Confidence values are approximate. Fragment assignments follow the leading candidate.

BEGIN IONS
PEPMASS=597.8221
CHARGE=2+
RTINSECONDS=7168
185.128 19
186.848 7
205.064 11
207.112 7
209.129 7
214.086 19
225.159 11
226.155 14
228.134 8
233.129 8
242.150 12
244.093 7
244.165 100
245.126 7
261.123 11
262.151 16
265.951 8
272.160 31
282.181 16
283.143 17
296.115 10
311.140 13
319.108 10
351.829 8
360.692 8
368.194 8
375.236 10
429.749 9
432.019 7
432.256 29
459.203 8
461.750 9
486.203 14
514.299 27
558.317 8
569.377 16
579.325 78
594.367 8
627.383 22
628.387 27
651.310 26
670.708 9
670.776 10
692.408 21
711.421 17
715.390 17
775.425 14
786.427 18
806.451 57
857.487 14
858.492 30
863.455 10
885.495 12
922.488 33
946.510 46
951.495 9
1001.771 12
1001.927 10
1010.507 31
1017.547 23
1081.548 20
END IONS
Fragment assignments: 262.151 y2 +SR, 375.236 y3 +L, 432.256 y4 +G, 579.325 y5 +F, 692.408 y6 +L, 806.451 y7 +N, 1010.507 y9 +GM(+15.99), 1081.548 y10 +A, 185.128 b2 +IA, 242.150 b3 +G, 245.126 y2-NH3, 946.510 y9-CH4SO, 1017.547 y10-CH4SO, 486.203 b5-NH3, 319.108 internal GM(+15.99)N
Top candidate: IAGM(+15.99)NLFGLSR (prob. 90%)
Mods: oxidation on M4
Molecular formula: C52H87N15O15S
Calculated monoisotopic mass: 1193.6227 Da
Explained intensity: 36%
Backbone bonds with an ion: 9 of 10
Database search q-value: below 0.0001
Protein: NADH oxidase, putative (CT2078, Q8KAS7)
Position in protein: 305-315
Protein's organism: Chlorobaculum tepidum
Measured neutral mass: 1193.630 Da
Residues the ladder does not order: S10-R11

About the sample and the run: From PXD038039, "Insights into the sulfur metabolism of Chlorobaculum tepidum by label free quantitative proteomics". Species of origin: Chlorobaculum tepidum TLS. Label-free proteomics of the green sulfur bacterium Chlorobaculum tepidum at different metabolic states: sulfur production (10 h), start (20 h) and end (40 h) of sulfur consumption after incubation. Whole cell lysates and purified extracellular sulfur globules were analysed. Sample details: material: whole cell lysate; time: 20 hours post incubation. The enzyme used for digestion was trypsin. Spectra were acquired by HCD fragmentation.